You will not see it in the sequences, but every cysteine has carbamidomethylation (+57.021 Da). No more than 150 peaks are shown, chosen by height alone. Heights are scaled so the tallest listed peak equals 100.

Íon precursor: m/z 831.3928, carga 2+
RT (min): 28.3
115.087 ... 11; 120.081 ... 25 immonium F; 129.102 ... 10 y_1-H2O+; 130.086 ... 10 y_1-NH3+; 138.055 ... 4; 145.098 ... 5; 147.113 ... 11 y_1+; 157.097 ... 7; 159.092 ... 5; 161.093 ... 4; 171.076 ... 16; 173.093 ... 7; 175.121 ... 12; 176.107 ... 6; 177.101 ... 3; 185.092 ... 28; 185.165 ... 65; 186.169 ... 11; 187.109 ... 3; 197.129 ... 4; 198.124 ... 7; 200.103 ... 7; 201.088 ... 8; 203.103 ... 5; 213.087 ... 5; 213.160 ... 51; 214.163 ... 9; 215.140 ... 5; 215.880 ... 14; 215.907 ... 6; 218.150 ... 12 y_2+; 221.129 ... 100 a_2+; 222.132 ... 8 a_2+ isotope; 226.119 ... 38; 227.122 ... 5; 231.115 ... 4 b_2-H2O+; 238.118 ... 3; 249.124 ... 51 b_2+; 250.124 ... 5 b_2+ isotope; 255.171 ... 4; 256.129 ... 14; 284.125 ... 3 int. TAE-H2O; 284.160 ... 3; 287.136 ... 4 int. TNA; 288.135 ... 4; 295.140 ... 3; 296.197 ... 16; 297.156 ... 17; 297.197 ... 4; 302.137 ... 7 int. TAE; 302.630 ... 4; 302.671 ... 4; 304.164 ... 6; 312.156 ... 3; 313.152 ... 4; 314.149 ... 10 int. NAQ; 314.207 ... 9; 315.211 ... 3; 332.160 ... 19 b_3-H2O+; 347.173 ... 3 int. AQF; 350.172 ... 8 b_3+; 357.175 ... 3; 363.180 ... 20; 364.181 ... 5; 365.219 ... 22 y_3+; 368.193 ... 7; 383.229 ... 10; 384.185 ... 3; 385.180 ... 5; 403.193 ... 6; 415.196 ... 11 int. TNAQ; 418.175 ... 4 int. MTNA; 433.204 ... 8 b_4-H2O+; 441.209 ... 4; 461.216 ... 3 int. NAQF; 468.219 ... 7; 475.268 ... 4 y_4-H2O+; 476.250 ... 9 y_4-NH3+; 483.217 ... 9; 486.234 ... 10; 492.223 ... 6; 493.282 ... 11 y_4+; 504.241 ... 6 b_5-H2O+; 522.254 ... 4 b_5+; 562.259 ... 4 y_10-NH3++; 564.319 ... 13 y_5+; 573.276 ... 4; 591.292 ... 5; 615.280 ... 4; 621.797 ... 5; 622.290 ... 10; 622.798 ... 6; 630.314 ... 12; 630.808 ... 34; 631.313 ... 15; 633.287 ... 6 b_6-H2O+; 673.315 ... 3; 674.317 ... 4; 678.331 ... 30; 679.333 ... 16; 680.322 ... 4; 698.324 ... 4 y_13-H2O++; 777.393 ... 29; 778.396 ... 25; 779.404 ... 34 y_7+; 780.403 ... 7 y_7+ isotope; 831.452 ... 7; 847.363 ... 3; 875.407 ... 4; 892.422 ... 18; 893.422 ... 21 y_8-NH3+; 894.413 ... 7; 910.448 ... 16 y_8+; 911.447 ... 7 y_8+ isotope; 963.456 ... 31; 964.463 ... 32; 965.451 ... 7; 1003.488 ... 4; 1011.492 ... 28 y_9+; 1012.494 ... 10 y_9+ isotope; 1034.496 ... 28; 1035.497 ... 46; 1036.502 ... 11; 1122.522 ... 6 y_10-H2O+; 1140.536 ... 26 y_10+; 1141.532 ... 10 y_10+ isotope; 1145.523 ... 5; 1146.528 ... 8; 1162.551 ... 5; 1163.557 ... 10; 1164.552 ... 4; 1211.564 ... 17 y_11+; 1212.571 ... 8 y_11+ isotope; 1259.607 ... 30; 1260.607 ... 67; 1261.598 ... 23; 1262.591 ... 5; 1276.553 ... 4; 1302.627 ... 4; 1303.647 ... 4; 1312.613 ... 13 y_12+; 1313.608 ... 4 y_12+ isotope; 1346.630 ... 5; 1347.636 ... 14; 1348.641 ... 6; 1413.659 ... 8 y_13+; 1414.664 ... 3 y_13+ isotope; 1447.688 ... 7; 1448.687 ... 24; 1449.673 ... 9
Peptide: TFTTAETMTNAQFAK
Chance of being right: 99%
Calculated monoisotopic mass: 1660.7767 Da
Explained intensity: 34%
Bond coverage: 12 of 14
Protein: Glucose-6-phosphate isomerase (PGI, A7LKP5)
Position in protein: 203-217
Measured neutral mass: 1660.771 Da
Stretches of unproven order: T1-F2, T9-N10
Likely co-fragmented peptide: VITSPQAADVSVEGMR, 2+, precursor 830.42. Ions: y_1+ 175.12, b_2+ 213.16, b_3+ 314.21, y_3+ 363.18, y_4+ 492.22, y_5+ 591.29, y_7+ 777.39, y_8+ 892.42, y_9+ 963.46, y_10+ 1034.50, y_11+ 1162.55, y_12+ 1259.61, y_13+ 1346.63, y_14+ 1447.69

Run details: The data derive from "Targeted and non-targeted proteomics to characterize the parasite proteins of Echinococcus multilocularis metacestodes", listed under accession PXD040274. The sample was obtained from Echinococcus multilocularis. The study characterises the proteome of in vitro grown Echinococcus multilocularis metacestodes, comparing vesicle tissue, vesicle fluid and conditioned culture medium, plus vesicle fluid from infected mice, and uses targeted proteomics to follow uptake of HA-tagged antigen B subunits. Conditions of this sample: material: metacestode vesicle tissue; method: nanoLC C18, Q Exactive, data-dependent label-free. Protease: trypsin. For these spectra the fragmentation method was HCD.